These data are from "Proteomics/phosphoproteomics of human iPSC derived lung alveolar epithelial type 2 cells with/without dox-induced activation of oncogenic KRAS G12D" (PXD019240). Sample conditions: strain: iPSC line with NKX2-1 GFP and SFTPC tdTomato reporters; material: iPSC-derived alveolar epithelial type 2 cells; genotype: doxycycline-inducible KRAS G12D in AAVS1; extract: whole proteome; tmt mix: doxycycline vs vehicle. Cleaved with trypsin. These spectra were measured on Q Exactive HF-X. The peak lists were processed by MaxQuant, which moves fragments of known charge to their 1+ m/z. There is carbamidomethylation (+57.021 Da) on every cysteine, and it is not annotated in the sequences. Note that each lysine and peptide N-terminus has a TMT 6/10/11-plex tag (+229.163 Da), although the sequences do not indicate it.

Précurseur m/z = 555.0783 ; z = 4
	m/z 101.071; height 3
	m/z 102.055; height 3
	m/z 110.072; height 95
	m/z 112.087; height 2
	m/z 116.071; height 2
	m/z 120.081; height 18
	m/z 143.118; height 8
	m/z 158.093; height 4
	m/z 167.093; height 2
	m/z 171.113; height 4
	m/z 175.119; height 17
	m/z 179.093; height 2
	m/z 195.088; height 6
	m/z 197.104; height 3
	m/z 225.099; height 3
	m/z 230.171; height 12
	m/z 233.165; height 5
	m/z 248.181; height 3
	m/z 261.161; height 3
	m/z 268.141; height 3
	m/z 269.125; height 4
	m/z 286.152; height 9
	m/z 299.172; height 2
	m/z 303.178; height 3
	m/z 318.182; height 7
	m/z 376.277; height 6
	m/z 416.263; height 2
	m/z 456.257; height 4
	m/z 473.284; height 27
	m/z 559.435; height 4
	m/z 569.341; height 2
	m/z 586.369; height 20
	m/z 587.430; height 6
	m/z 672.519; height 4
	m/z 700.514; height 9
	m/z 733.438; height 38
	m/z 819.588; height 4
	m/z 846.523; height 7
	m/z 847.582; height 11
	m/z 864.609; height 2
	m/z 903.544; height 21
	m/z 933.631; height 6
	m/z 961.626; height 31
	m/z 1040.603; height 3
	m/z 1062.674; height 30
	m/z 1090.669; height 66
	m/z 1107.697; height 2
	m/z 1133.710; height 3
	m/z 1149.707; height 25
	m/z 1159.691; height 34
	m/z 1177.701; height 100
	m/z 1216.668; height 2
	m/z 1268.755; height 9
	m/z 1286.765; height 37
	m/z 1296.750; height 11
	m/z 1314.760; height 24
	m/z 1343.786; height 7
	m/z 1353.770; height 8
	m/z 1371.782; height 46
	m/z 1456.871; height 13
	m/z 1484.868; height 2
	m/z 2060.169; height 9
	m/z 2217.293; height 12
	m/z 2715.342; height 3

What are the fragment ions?
y1 at 175.12, y2 at 303.18, y3 at 416.26, y4 at 473.28, y5 at 586.37, y6 at 733.44, y7 at 846.52, y8 at 903.54, y9 at 1040.60, b1 at 587.43, b2 at 700.51, b3 at 847.58, b4 at 961.63, b5 at 1090.67, b6 at 1177.70, b7 at 1314.76, b8 at 1371.78, b9 at 1484.87, y1-17 at 158.09, y2-17 at 286.15, y4-17 at 456.26, y5-17 at 569.34, b6-18 at 1159.69, b7-18 at 1296.75, b8-18 at 1353.77, a1 at 559.44, a2 at 672.52, a3 at 819.59, a4 at 933.63, a5 at 1062.67, a6 at 1149.71, a7 at 1286.77, a8 at 1343.79, a9 at 1456.87, parent at 2217.29, internal-GI-28 at 143.12, internal-HG-28 at 167.09, internal-GI at 171.11, internal-HG at 195.09, internal-SH-28 at 197.10, internal-SH at 225.10, internal-LF-28 at 233.17, internal-LF at 261.16, internal-GLQ at 299.17, internal-GIF at 318.18, immonium Q at 101.07, immonium E at 102.06, immonium H at 110.07, immonium R-17 at 112.09, immonium F at 120.08, tag ion at 230.17

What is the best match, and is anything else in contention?
KLFNESHGIFLGLQR [0.99]

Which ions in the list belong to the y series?
y1, y2, y3, y4, y5, y6, y7, y8 and y9.

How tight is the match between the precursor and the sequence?
m/z (calc) = 555.0782; error = +0.2 ppm.

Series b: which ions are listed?
b1, b2, b3, b4, b5, b6, b7, b8 and b9.